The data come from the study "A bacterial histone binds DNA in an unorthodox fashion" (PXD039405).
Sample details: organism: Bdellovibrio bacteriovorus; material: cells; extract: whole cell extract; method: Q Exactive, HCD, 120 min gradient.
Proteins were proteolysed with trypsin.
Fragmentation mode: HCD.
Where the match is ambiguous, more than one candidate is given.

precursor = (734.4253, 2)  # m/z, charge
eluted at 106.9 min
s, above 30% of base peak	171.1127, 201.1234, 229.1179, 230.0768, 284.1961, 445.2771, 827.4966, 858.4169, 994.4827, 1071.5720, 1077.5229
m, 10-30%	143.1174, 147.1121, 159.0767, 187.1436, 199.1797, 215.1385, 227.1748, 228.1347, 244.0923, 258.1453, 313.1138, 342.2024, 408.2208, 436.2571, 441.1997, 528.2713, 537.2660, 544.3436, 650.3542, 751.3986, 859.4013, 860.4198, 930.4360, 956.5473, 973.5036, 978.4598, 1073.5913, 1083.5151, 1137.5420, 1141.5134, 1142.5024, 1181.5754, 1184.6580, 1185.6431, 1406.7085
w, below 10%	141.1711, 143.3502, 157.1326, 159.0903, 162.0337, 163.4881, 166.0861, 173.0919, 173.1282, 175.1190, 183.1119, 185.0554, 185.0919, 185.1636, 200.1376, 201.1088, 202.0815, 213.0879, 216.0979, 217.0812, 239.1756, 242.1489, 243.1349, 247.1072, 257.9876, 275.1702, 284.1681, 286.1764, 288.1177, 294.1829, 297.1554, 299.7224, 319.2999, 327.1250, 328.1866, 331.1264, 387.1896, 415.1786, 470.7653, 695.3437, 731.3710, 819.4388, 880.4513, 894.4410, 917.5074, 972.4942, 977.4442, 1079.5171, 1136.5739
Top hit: GIILDEPSVVAVQK
Estimated probability: 0.99
Other contenders: n/a
Modified residues: none; Calculated mass: 1466.8344 Da; Mass error: +1.1 ppm; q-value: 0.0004; Residues whose order the peaks leave open: G1-I2, P7-V9, A11-V12
Assignments: 147.11 y1 | 275.17 y2 | 445.28 y4 | 544.34 y5 | 827.50 y8 | 956.55 y9 | 1071.57 y10 | 1184.66 y11 | 171.11 b2 | 284.20 b3 | 258.15 y2-NH3 | 143.12 a2 | 286.18 int(SVV) | 342.20 int(ILD)
Probable co-eluting peptide: DIVM(ox)NETLENFK, 2+, precursor 734.85. Ions: 229.12 b2 | 294.18 y2 | 328.19 b3 | 408.22 y3 | 537.27 y4 | 650.35 y5 | 751.40 y6 | 994.48 y8 | 1141.51 y9